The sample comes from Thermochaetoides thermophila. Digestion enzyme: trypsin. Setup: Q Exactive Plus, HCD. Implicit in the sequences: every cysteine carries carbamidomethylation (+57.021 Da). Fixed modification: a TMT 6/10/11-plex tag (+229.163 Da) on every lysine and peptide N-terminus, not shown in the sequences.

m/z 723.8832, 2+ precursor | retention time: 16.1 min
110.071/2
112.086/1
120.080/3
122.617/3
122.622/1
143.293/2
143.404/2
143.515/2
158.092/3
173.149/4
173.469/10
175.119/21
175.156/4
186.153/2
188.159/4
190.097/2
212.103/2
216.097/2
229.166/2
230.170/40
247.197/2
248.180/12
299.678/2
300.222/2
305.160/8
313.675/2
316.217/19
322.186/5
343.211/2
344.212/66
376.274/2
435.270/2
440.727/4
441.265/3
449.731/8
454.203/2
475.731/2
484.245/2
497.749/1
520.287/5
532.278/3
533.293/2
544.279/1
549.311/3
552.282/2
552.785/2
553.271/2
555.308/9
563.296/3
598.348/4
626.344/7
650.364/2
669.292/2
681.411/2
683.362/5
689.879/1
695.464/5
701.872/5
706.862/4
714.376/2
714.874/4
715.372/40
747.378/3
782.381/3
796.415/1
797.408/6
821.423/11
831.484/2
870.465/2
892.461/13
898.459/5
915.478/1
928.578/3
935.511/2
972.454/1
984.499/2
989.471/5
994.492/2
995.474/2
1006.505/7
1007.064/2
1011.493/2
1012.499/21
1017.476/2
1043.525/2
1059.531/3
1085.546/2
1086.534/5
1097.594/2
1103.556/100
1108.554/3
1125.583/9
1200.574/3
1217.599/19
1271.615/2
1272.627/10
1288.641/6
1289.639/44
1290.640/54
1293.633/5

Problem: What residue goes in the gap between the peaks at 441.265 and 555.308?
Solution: The step is 114.043; asparagine (N) has residue mass 114.043 and matches it.

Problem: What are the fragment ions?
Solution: {"y1": 175.119, "y2": 322.186, "y3": 435.270, "y4": 549.311, "y5": 650.364, "y7": 821.423, "y8": 892.461, "y9": 1006.505, "y10": 1103.556, "y10++": 552.282, "b1": 344.212, "b2": 441.265, "b3": 555.308, "b4": 626.344, "b5": 683.362, "b6": 797.408, "b7": 898.459, "b8": 1012.499, "b9": 1125.583, "y1-NH3": 158.092, "y2-NH3": 305.160, "y6-NH3": 747.378, "y9-NH3": 989.471, "y10-H2O": 1085.546, "y10-NH3": 1086.534, "b8-H2O": 994.492, "b8-NH3": 995.474, "b9-NH3": 1108.554, "a1": 316.217, "a4": 598.348, "a7": 870.465, "a8": 984.499, "a9": 1097.594, "prec-H2O++": 714.874, "prec-NH3++": 715.372, "internal PN": 212.103, "internal NT": 216.097, "internal PNAGN": 454.203, "imm. R-NH3": 112.086, "imm. F": 120.080, "tag ion": 230.170, "y10++ isotope": 552.785}

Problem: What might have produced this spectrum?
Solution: NPNAGNTNIFR, secure, 99%